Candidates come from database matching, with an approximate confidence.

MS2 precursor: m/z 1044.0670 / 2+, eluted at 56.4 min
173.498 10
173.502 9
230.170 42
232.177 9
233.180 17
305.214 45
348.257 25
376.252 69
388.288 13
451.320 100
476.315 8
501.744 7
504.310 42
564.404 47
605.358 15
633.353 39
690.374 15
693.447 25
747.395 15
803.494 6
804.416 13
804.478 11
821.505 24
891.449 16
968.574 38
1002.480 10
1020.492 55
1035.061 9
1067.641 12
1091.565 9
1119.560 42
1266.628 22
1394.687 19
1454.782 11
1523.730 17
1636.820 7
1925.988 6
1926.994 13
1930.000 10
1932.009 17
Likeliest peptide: (+304.21)-AQEGGGSEVFQELK(+304.21)
Conf.: confident
Molecular formula: C79[13C]14H149N19[15N]4O30
Monoisotopic mass: 2086.1192 Da
Mass error: +0.1 ppm
Matched intensity: 83%
Bonds covered: 13 of 13
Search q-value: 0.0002
Observed mass: 2086.119 Da
Residues whose order the peaks leave open: none
Peak annotations: y1 (451.320), y2 (564.404), y3 (693.447), y4 (821.505), y5 (968.574), y6 (1067.641), y11 (1454.782), b1 (376.252), b2 (504.310), b3 (633.353), b4 (690.374), b5 (747.395), b6 (804.416), b7 (891.449), b8 (1020.492), b9 (1119.560), b10 (1266.628), b11 (1394.687), b12 (1523.730), b13 (1636.820), y4-H2O (803.494), y4-NH3 (804.478), b8-H2O (1002.480), a1 (348.257), a2 (476.315), a3 (605.358), a9 (1091.565), parent-H2O^2+ (1035.061), whole tag (305.214)

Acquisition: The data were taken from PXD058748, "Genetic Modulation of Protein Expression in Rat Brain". Sampled organism(s): Rattus norvegicus. Sample details: material: whole brain. Proteins were cut into peptides with trypsin. Data were collected with HCD fragmentation on Orbitrap Fusion.